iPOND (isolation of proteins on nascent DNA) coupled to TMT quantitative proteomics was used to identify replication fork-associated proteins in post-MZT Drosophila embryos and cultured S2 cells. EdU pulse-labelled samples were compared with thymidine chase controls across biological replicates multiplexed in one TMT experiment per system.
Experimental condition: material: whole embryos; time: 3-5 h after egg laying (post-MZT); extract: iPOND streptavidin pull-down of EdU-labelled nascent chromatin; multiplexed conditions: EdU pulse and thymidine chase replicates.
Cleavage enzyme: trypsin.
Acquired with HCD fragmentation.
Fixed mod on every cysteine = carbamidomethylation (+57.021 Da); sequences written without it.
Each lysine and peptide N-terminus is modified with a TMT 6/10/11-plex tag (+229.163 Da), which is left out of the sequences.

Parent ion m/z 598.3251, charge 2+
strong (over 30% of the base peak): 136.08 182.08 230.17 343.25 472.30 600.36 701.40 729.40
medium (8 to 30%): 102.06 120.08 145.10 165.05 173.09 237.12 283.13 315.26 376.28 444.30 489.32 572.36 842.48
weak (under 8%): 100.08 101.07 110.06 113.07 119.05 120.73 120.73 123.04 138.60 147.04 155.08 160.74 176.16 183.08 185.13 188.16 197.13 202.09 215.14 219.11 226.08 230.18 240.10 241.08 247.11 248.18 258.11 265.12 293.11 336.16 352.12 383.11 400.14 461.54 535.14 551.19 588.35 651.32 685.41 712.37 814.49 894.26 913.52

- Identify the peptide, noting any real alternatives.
  LEQEIATY
Probability correct: 0.99

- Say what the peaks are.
  101.07 immonium Q | 102.06 immonium E | 136.08 immonium Y | 145.10 int AT-CO | 155.08 int AT-H2O | 173.09 int AT | 182.08 y1 | 185.13 int IA | 230.17 tag ion | 240.10 int EQ-H2O | 258.11 int EQ | 265.12 y2-H2O | 283.13 y2 | 315.26 a1 | 336.16 y3-H2O | 343.25 b1 | 444.30 a2 | 472.30 b2 | 572.36 a3 | 600.36 b3 | 701.40 a4 | 712.37 b4-NH3 | 729.40 b4 | 814.49 a5 | 842.48 b5 | 913.52 b6

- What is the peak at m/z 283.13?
  It is y2 at m/z 283.13: the last 2 residues (TY), charge 1+.